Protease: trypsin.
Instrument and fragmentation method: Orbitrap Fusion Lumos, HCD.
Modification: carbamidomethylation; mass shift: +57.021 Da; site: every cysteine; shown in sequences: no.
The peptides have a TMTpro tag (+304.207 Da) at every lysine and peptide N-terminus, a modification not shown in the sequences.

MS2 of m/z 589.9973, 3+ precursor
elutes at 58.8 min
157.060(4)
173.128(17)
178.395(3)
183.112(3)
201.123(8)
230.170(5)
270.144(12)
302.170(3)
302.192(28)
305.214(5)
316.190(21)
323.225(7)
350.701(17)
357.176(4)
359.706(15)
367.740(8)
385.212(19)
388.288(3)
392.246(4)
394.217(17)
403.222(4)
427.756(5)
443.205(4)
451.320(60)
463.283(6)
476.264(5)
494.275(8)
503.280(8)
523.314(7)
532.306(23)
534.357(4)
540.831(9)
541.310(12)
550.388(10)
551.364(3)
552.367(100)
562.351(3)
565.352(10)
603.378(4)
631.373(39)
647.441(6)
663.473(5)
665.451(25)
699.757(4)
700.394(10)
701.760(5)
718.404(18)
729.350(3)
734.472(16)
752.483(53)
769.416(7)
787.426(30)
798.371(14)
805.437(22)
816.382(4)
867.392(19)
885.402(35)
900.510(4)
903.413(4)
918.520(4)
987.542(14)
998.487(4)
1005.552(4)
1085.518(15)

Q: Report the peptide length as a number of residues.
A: It has 11 residues.

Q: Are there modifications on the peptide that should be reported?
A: Yes, record phosphorylation on S3.

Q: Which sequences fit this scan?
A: SAS(+79.97)VSSISLTK, probability 99%

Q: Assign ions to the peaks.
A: {"y1": 451.320, "y2": 552.367, "y3": 665.451, "y4": 752.483, "b1": 392.246, "b2": 463.283, "b4": 729.350, "b5": 816.382, "b6": 903.413, "y2-H2O": 534.357, "y3-H2O": 647.441, "y4-H2O": 734.472, "y4-H2O²⁺": 367.740, "b3-H3PO4": 532.306, "b4-H3PO4": 631.373, "b5-H3PO4": 718.404, "b5-H2O": 798.371, "b6-H3PO4": 805.437, "b6-H2O": 885.402, "b7-H3PO4": 918.520, "b7-H2O": 998.487, "b8-H3PO4": 1005.552, "b8-H2O": 1085.518, "int. SI-CO": 173.128, "int. SI-H2O": 183.112, "int. SI": 201.123, "int. SLT": 302.170, "whole tag": 305.214}

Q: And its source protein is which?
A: Son of sevenless homolog 1 (SOS1, Q07889), residues 1132 to 1142.